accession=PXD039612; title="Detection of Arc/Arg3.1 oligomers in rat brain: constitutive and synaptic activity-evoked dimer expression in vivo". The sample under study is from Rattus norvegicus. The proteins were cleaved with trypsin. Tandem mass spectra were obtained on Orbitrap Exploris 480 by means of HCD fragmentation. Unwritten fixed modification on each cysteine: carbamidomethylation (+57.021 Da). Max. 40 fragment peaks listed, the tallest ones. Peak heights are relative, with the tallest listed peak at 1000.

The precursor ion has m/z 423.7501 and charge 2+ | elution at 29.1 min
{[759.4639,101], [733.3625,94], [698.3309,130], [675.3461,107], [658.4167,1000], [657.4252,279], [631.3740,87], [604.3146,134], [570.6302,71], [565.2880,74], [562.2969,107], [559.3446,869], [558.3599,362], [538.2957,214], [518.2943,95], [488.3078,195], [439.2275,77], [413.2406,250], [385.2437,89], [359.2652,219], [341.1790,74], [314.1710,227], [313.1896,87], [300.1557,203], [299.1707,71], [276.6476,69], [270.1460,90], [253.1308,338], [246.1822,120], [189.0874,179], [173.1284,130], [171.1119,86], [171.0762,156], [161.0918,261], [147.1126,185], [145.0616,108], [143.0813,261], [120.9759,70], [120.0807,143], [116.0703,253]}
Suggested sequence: STVAQ(deam)LVK
Estimated confidence: 0.99
Modified residues: deamidation on Q5
Chemical formula: C37H67N9O13
Error: -0.2 ppm
Share of listed intensity explained: 55%
Bonds covered: 7 of 7
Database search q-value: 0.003
Order taken from the database: none
Peak identities:
147.11 y1
161.09 a2
171.08 b2-H2O
171.11 int VA
189.09 b2
246.18 y2
270.15 b3-H2O
300.16 int VAQ(deam)
314.17 int AQ(deam)L
341.18 b4-H2O
359.27 y3
413.24 int VAQ(deam)L
488.31 y4
559.34 y5
658.42 y6
759.46 y7